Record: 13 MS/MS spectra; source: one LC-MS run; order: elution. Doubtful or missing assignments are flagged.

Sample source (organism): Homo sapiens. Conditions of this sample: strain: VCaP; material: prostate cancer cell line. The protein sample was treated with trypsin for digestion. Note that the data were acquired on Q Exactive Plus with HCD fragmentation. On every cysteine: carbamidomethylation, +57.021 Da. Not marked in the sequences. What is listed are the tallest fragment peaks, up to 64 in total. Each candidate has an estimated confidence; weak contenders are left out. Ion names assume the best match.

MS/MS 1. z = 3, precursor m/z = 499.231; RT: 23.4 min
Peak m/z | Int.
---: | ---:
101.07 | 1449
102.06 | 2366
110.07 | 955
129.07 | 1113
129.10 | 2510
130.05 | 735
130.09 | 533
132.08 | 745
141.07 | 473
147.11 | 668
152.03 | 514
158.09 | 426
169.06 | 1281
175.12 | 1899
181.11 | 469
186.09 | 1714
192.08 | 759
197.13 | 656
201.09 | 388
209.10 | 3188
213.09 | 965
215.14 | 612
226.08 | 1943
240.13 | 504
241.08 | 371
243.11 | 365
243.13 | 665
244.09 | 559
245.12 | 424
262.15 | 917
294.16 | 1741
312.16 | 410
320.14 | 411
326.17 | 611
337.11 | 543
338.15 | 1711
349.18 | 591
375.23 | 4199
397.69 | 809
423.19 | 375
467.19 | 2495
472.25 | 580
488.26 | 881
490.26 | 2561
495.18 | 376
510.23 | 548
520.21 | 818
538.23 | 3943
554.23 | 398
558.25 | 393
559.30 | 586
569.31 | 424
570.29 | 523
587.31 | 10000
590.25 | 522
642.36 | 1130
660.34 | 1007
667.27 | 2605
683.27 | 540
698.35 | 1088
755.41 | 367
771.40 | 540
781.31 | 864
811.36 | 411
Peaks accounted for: 175.12 is y(1) +R, 262.15 is y(2) +S, 375.23 is y(3) +L, 490.26 is y(4) +D, 587.31 is y(5) +P, 294.16 is y(5)(2+), 209.10 is b(2) +AH, 338.15 is b(3) +E, 467.19 is b(4) +E, 538.23 is b(5) +A, 667.27 is b(6) +E, 781.31 is b(7) +N, 158.09 is y(1)-17, 245.12 is y(2)-17, 472.25 is y(4)-18, 569.31 is y(5)-18, 570.29 is y(5)-17, 698.35 is y(6)-17, 349.18 is y(6)-18(2+), 320.14 is b(3)-18, 520.21 is b(5)-18, 181.11 is a(2), 510.23 is a(5), 201.09 is internal EA, 213.09 is internal PD, 226.08 is internal EN-18, 243.11 is internal NQ, 244.09 is internal EN, 326.17 is internal PDL, 101.07 is immonium Q, 102.06 is immonium E, 110.07 is immonium H
Interpretation: AHEEAENQPDLSR - confident
Theoretical neutral mass: 1494.6699 Da | Observed mass: 1494.671 Da | Order not shown by the fragments: A1-H2

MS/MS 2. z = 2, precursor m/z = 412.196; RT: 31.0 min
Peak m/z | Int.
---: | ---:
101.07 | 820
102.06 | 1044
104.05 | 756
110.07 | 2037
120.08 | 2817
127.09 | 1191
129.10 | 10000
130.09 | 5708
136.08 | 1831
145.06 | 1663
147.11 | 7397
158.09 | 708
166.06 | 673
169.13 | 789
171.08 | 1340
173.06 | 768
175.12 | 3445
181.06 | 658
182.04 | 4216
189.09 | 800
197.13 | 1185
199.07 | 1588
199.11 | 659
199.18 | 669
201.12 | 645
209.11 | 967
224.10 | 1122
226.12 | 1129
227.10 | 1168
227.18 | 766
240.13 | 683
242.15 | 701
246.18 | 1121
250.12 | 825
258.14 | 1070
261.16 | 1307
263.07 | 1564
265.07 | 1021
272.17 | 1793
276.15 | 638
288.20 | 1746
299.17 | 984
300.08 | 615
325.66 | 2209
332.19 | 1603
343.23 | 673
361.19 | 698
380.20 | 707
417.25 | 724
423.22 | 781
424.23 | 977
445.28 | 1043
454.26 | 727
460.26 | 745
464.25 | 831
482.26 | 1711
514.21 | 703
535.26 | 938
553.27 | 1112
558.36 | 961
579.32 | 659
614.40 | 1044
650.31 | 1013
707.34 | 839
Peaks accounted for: 147.11 is y(1) +K, 246.18 is y(2) +V, 263.07 is b(2) +M[+15.9949]D, 129.10 is y(1)-18, 130.09 is y(1)-17, 199.07 is b(2)-64, 514.21 is b(5)-64, 380.20 is precursor-64(2+), 104.05 is immonium M
Interpretation: M[+15.9949]DTDVVK - fairly confident
Theoretical neutral mass: 822.3793 Da | Observed mass: 822.377 Da | Order not shown by the fragments: M1-D2, T3-V5

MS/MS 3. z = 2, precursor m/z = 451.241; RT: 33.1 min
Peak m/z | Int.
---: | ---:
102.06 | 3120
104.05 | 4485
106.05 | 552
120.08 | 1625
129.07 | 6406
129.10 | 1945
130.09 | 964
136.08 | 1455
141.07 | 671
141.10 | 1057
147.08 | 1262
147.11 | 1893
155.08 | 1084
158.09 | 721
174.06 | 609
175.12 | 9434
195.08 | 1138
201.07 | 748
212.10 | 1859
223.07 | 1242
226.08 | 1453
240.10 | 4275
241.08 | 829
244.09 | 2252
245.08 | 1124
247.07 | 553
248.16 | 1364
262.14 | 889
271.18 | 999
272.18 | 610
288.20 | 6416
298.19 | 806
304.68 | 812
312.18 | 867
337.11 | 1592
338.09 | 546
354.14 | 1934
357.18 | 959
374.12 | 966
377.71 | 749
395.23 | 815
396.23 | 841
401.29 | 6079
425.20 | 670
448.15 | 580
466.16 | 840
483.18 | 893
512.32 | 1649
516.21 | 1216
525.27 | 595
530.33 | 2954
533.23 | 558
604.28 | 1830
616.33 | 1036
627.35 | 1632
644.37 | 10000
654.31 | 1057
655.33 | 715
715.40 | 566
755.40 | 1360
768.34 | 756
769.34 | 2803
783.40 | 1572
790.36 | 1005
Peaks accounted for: 175.12 is y(1) +R, 288.20 is y(2) +I, 401.29 is y(3) +L, 530.33 is y(4) +E, 644.37 is y(5) +N, 158.09 is y(1)-17, 271.18 is y(2)-17, 512.32 is y(4)-18, 627.35 is y(5)-17, 755.40 is y(6)-17, 377.71 is y(6)-18(2+), 240.10 is b(2)-18, 241.08 is b(2)-17, 354.14 is b(3)-18, 483.18 is b(4)-18, 102.06 is a(1), 226.08 is internal NE-18, 244.09 is internal NE, 357.18 is internal NEL
Interpretation: EQNELIR - confident
Theoretical neutral mass: 900.4665 Da | Observed mass: 900.467 Da | Order not shown by the fragments: E1-Q2

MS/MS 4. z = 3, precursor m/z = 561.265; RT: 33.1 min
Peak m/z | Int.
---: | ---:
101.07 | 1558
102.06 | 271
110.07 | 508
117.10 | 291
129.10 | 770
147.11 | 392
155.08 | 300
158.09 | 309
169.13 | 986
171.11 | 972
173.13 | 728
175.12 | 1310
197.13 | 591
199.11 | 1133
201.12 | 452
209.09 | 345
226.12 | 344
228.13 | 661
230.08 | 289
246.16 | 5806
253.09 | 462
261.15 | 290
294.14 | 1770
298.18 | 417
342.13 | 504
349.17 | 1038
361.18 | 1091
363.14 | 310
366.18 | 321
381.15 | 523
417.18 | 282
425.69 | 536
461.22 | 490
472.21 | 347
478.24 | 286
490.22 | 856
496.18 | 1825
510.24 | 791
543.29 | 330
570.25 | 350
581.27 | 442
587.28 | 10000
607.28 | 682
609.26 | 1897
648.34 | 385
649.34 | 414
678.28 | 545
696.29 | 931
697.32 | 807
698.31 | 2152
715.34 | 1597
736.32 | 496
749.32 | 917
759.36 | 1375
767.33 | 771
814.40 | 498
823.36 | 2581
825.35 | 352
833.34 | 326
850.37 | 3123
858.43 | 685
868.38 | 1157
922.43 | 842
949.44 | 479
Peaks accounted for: 175.12 is y(1) +R, 246.16 is y(2) +A, 361.18 is y(3) +D, 490.22 is y(4) +E, 587.28 is y(5) +P, 294.14 is y(5)(2+), 715.34 is y(6) +Q, 814.40 is y(7) +V, 381.15 is b(3) +NEH, 496.18 is b(4) +D, 609.26 is b(5) +I, 696.29 is b(6) +S, 767.33 is b(7) +A, 868.38 is b(8) +T, 158.09 is y(1)-17, 472.21 is y(4)-18, 570.25 is y(5)-17, 697.32 is y(6)-18, 698.31 is y(6)-17, 349.17 is y(6)-18(2+), 363.14 is b(3)-18, 678.28 is b(6)-18, 749.32 is b(7)-18, 850.37 is b(8)-18, 425.69 is b(8)-18(2+), 949.44 is b(9)-18, 581.27 is a(5), 173.13 is internal IS-28, 201.12 is internal IS, 226.12 is internal QP, 228.13 is internal VQ, 253.09 is internal HD, 342.13 is internal PED, 366.18 is internal HDI, 101.07 is immonium Q, 102.06 is immonium E, 110.07 is immonium H
Interpretation: NEHDISATVQPEDAR - confident
Theoretical neutral mass: 1680.7703 Da | Observed mass: 1680.773 Da | Order not shown by the fragments: N1-H3

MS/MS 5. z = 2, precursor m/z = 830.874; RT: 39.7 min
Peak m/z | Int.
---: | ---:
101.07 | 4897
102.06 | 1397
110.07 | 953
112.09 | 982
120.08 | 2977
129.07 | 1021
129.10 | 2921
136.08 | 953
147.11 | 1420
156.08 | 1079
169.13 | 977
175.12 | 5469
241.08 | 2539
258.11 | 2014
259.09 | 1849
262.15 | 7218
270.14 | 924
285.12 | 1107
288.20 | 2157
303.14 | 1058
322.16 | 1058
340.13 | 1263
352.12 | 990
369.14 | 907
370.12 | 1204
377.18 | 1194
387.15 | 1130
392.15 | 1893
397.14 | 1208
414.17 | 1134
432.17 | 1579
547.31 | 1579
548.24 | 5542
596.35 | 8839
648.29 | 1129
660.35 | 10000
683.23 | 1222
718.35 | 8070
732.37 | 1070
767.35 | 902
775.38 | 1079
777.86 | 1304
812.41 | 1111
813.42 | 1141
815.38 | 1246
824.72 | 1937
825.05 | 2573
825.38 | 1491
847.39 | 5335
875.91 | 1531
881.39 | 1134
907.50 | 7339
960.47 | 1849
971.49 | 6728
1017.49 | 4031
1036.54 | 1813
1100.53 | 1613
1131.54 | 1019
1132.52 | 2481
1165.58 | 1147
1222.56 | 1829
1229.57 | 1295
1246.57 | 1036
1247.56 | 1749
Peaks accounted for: 175.12 is y(1) +R, 322.16 is y(2) +M[+15.9949], 660.35 is y(5) +PQL, 775.38 is y(6) +D, 971.49 is y(8) +PV, 1100.53 is y(9) +E, 1229.57 is y(10) +E, 303.14 is b(3) +SSQ, 432.17 is b(4) +E, 596.35 is y(5)-64, 907.50 is y(8)-64, 1036.54 is y(9)-64, 1165.58 is y(10)-64, 285.12 is b(3)-18, 414.17 is b(4)-18, 387.15 is internal QEE, 101.07 is immonium Q, 102.06 is immonium E, 112.09 is immonium R-17
Interpretation: SSQEEEPVDPQLM[+15.9949]R - fairly confident
Theoretical neutral mass: 1659.7410 Da | Observed mass: 1659.733 Da | Order not shown by the fragments: S1-Q3, P7-V8, P10-L12
Looks chimeric with: GGGGGQDNGLEGLGNDSR, charge 2, m/z 830.37; its peaks: 262.15 is y(2), 377.18 is y(3), 548.24 is y(5), 718.35 is y(7), 847.39 is y(8), 960.47 is y(9), 1017.49 is y(10), 1131.54 is y(11), 1246.57 is y(12)

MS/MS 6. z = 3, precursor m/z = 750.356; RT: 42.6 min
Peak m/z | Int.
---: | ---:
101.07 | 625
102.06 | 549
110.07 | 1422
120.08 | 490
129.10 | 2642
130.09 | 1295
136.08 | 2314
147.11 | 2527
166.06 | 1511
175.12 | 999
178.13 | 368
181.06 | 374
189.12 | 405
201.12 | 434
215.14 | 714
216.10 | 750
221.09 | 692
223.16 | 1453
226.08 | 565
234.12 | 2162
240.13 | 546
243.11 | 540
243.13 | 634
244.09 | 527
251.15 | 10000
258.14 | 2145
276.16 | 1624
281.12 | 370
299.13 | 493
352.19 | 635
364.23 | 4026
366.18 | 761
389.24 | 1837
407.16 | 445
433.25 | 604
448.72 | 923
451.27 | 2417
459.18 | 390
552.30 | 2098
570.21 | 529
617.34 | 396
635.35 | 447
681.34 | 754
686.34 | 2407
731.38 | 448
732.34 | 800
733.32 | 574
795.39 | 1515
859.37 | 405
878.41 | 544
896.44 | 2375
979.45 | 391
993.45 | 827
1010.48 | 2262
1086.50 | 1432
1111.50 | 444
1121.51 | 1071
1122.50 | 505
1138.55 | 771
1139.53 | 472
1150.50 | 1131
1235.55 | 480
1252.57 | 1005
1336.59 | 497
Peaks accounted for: 147.11 is y(1) +K, 276.16 is y(2) +E, 389.24 is y(3) +L, 552.30 is y(4) +Y, 681.34 is y(5) +E, 795.39 is y(6) +N, 1010.48 is y(8) +NT, 1138.55 is y(9) +Q, 1252.57 is y(10) +N, 251.15 is b(2) +LH, 364.23 is b(3) +I, 451.27 is b(4) +S, 635.35 is b(6) +PS, 896.44 is b(8) +NM[+15.9949], 448.72 is b(8)(2+), 1111.50 is b(10) +TN, 129.10 is y(1)-18, 130.09 is y(1)-17, 258.14 is y(2)-18, 993.45 is y(8)-17, 1121.51 is y(9)-17, 1235.55 is y(10)-17, 433.25 is b(4)-18, 617.34 is b(6)-18, 731.38 is b(7)-18, 878.41 is b(8)-18, 979.45 is b(9)-18, 1336.59 is b(12)-17, 223.16 is a(2), 201.12 is internal IS, 215.14 is internal LE-28, 216.10 is internal TN, 226.08 is internal NE-18, 243.11 is internal NQ, 243.13 is internal LE, 244.09 is internal NE, 281.12 is internal PSN-18, 299.13 is internal PSN, 407.16 is internal NEY, 459.18 is internal NTNE, 101.07 is immonium Q, 102.06 is immonium E, 110.07 is immonium H, 136.08 is immonium Y
Interpretation: LHISPSNM[+15.9949]TNQNTNEYLEK - confident
Theoretical neutral mass: 2248.0430 Da | Observed mass: 2248.046 Da | Order not shown by the fragments: L1-H2, P5-S6, N7-M8, N12-T13

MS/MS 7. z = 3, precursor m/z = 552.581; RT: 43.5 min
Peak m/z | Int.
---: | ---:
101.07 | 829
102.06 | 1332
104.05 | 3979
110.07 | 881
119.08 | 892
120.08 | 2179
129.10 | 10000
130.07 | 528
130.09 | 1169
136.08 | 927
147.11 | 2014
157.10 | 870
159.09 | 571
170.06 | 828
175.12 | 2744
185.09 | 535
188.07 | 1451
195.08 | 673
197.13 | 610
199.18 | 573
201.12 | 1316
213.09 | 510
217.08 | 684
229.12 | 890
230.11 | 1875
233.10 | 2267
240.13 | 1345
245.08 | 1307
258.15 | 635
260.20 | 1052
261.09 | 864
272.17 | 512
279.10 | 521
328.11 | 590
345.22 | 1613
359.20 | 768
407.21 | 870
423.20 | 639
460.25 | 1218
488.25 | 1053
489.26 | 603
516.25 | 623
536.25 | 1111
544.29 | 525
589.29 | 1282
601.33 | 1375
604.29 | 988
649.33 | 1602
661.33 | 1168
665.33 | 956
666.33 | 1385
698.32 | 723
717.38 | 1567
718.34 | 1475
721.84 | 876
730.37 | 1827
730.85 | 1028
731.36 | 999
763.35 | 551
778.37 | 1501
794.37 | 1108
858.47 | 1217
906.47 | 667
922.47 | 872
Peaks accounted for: 175.12 is y(1) +R, 423.20 is y(3) +TM[+15.9949], 665.33 is y(5) +LE, 794.37 is y(6) +E, 922.47 is y(7) +K, 698.32 is y(11)(2+), 261.09 is b(2) +ME, 359.20 is y(3)-64, 488.25 is y(4)-64, 601.33 is y(5)-64, 730.37 is y(6)-64, 858.47 is y(7)-64, 666.33 is y(11)-64(2+), 233.10 is a(2), 101.07 is immonium Q, 102.06 is immonium E, 104.05 is immonium M
Interpretation: MEDETQKELETM[+15.9949]R - leaning; else M[+15.9949]EDETQKELETMR - doubtful
Observed mass: 1654.721 Da
Looks chimeric with: GVTQIDNDLK, charge 2, m/z 551.79; its peaks: 147.11 is y(1), 157.10 is b(2), 258.15 is b(3), 260.20 is y(2), 489.26 is y(4), 604.29 is y(5), 717.38 is y(6)

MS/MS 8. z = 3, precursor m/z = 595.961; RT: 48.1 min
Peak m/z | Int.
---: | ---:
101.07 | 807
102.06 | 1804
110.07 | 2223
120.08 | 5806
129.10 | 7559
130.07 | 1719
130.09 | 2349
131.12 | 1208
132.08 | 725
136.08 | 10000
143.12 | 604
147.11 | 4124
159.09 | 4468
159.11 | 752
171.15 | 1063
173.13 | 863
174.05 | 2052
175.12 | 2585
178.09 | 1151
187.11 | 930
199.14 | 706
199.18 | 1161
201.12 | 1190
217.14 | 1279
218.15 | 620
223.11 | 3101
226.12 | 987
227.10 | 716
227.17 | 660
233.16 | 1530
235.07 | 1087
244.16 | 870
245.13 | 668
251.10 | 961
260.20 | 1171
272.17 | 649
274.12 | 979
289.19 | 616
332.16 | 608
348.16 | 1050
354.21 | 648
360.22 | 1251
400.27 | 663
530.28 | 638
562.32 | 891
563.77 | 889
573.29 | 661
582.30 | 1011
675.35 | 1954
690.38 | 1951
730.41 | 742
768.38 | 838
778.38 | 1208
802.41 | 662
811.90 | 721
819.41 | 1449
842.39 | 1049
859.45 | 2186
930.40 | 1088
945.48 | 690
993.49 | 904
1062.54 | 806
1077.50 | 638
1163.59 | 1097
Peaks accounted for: 147.11 is y(1) +K, 260.20 is y(2) +L, 562.32 is y(6), 690.38 is y(8) +GA, 819.41 is y(9) +E, 1062.54 is y(11) +DK, 1163.59 is y(12) +T, 582.30 is y(12)(2+), 675.35 is y(14)(2+) +SV, 768.38 is y(15)(2+) +W, 811.90 is y(16)(2+) +S, 251.10 is b(2) +YS, 129.10 is y(1)-18, 130.09 is y(1)-17, 201.12 is y(4)-17(2+), 573.29 is y(12)-18(2+), 223.11 is a(2), 159.11 is internal SV-28, 187.11 is internal SV, 274.12 is internal SW, 102.06 is immonium E, 136.08 is immonium Y, 159.09 is immonium W
Interpretation: YSWSVTDKEGAGSSALK - confident
Theoretical neutral mass: 1784.8581 Da | Observed mass: 1784.861 Da | Order not shown by the fragments: S4-V5, D7-K8, G10-A11, G12-A15

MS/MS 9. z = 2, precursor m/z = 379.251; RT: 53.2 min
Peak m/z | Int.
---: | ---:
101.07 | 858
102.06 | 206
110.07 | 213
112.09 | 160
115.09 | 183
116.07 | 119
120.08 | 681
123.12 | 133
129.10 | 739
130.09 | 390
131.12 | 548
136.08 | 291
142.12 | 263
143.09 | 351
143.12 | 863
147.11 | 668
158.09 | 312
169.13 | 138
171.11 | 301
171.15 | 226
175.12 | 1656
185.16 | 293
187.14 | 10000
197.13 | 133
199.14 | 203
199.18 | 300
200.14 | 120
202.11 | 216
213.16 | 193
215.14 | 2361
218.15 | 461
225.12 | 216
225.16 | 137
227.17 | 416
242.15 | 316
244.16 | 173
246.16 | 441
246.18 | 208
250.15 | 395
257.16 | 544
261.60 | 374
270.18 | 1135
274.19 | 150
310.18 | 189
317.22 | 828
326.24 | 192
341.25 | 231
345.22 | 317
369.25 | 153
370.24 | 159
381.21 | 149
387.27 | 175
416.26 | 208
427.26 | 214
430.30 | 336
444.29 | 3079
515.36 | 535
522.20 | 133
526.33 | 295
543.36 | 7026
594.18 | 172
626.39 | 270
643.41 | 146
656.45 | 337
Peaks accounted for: 175.12 is y(1) +R, 274.19 is y(2) +V, 387.27 is y(3) +L, 444.29 is y(4) +G, 543.36 is y(5) +V, 656.45 is y(6) +L, 215.14 is b(2) +TL, 158.09 is y(1)-17, 257.16 is y(2)-17, 427.26 is y(4)-17, 526.33 is y(5)-17, 197.13 is b(2)-18, 187.14 is a(2), 370.24 is precursor-18(2+), 143.12 is internal GL-28, 171.11 is internal GL, 185.16 is internal LV-28, 213.16 is internal LV, 270.18 is internal LVG, 369.25 is internal VGLV, 112.09 is immonium R-17
Interpretation: TLVGLVR - confident
Theoretical neutral mass: 756.4858 Da | Observed mass: 756.487 Da | Order not shown by the fragments: none

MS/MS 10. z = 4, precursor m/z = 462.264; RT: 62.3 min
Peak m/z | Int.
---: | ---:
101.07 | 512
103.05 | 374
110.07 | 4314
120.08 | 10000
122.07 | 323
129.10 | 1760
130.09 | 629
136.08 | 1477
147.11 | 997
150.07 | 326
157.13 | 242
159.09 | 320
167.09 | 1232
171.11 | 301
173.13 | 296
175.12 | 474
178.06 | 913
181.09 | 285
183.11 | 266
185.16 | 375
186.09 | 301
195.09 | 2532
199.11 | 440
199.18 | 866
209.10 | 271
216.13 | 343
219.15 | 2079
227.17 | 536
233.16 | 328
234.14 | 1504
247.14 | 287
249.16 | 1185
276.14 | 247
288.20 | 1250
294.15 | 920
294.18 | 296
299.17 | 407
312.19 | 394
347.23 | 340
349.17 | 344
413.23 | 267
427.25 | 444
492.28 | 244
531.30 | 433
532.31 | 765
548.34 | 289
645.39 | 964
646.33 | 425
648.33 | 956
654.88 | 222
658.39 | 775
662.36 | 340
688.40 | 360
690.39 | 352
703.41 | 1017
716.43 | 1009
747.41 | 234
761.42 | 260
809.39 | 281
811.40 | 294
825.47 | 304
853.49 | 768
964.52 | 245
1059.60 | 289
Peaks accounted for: 147.11 is y(1) +K, 234.14 is y(2) +S, 347.23 is y(3) +I, 532.31 is y(5) +GQ, 645.39 is y(6) +L, 716.43 is y(7) +A, 853.49 is y(8) +H, 427.25 is y(8)(2+), 703.41 is y(13)(2+), 247.14 is b(2) +FV, 129.10 is y(1)-18, 130.09 is y(1)-17, 216.13 is y(2)-18, 964.52 is y(9)-17, 219.15 is a(2), 167.09 is internal GH-28, 171.11 is internal LG, 181.09 is internal PT-18, 186.09 is internal GQ, 195.09 is internal GH, 199.11 is internal PT, 199.18 is internal LL-28, 209.10 is internal HA, 227.17 is internal LL, 294.15 is internal VGH, 294.18 is internal PTL-18, 299.17 is internal LGQ, 312.19 is internal PTL, 690.39 is internal PTLLQH, 101.07 is immonium Q, 110.07 is immonium H, 120.08 is immonium F
Interpretation: FVGHPTLLQHALGQISK - confident
Theoretical neutral mass: 1845.0261 Da | Observed mass: 1845.027 Da | Order not shown by the fragments: F1-V2, G3-H4, P5-Q9, G13-Q14

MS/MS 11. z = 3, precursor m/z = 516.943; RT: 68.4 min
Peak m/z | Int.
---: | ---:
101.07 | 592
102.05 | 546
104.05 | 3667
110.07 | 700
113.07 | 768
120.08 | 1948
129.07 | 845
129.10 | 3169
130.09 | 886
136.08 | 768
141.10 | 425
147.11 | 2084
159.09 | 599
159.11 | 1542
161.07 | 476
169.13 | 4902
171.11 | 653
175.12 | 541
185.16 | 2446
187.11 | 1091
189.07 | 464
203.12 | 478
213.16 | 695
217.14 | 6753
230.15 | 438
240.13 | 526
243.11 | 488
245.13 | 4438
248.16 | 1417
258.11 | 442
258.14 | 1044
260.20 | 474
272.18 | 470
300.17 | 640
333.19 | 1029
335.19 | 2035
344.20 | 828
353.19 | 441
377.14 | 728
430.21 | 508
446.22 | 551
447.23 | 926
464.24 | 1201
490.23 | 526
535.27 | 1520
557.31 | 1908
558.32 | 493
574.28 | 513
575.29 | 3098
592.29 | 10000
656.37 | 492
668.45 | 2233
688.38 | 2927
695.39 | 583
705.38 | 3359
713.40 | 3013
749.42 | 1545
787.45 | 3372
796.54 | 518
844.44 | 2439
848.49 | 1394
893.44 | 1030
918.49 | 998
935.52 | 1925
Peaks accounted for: 147.11 is y(1) +K, 248.16 is y(2) +T, 335.19 is y(3) +S, 464.24 is y(4) +E, 535.27 is y(5) +A, 592.29 is y(6) +G, 705.38 is y(7) +L, 353.19 is y(7)(2+), 893.44 is y(9) +GM, 258.14 is b(2) +KE, 557.31 is b(4) +WL, 656.37 is b(5) +V, 713.40 is b(6) +G, 844.44 is b(7) +M, 129.10 is y(1)-18, 130.09 is y(1)-17, 446.22 is y(4)-18, 574.28 is y(6)-18, 240.13 is b(2)-18, 695.39 is b(6)-18, 230.15 is a(2), 258.11 is internal GAE, 102.05 is immonium E, 104.05 is immonium M
Interpretation: KEWLVGMLGAESTK - confident
Theoretical neutral mass: 1547.8018 Da | Observed mass: 1547.807 Da | Order not shown by the fragments: K1-E2, W3-L4

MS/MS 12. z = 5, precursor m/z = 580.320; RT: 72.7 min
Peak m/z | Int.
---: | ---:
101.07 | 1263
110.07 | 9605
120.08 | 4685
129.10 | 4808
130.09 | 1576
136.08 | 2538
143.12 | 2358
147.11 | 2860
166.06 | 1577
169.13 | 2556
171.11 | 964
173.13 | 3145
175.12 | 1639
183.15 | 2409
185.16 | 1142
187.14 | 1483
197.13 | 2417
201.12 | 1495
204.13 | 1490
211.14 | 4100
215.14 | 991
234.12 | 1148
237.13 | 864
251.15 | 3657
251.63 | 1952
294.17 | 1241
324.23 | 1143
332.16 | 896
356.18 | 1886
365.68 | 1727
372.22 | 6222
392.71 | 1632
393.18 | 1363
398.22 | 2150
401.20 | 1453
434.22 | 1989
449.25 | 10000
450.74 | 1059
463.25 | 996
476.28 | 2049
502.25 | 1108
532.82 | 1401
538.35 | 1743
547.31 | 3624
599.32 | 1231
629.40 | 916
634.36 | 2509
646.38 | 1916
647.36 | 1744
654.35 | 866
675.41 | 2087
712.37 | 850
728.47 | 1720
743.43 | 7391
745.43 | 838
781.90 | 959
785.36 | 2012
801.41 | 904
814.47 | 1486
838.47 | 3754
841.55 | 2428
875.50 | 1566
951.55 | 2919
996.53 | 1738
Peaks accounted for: 147.11 is y(1) +K, 204.13 is y(2) +G, 634.36 is y(6), 875.50 is y(9) +GAL, 237.13 is b(2) +HV, 502.25 is b(4) +HQ, 251.63 is b(4)(2+), 365.68 is b(6)(2+) +ID, 801.41 is b(7) +A, 401.20 is b(7)(2+), 450.74 is b(8)(2+) +V, 781.90 is b(14)(2+), 129.10 is y(1)-18, 130.09 is y(1)-17, 356.18 is b(3)-18, 996.53 is b(9)-17, 332.16 is internal PYA, 101.07 is immonium Q, 110.07 is immonium H, 136.08 is immonium Y
Interpretation: HVHQIDAVLLSHPDPLHLGALPYAVGK - fairly confident
Theoretical neutral mass: 2896.5712 Da | Observed mass: 2896.564 Da | Order not shown by the fragments: H1-V2, H3-Q4, I5-D6, L9-D14, P15-L18, G19-L21, P22-V25

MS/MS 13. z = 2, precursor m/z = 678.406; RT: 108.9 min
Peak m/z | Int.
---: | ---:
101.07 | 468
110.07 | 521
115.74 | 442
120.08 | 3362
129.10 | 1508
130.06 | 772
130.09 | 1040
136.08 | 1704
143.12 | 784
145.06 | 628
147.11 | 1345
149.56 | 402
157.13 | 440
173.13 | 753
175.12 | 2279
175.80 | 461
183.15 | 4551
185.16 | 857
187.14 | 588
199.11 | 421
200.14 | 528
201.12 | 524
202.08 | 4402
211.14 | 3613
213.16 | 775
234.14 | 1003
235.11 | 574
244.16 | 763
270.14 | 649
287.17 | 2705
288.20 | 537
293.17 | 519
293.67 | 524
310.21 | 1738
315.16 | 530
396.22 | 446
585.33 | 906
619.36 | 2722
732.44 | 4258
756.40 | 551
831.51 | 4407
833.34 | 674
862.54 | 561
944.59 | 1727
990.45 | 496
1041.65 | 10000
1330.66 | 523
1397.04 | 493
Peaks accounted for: 175.12 is y(1) +R, 288.20 is y(2) +I, 619.36 is y(5) +SML, 732.44 is y(6) +L, 831.51 is y(7) +V, 944.59 is y(8) +L, 1041.65 is y(9) +P, 145.06 is b(2) +SG, 202.08 is b(3) +G, 315.16 is b(4) +L, 287.17 is a(4), 173.13 is internal LS-28, 183.15 is internal LP-28, 185.16 is internal LV-28, 201.12 is internal LS, 211.14 is internal LP, 213.16 is internal LV, 310.21 is internal PLV
Interpretation: SGGLPLVLSMLIR - confident
Theoretical neutral mass: 1354.8006 Da | Observed mass: 1354.797 Da | Order not shown by the fragments: S1-G2, S9-L11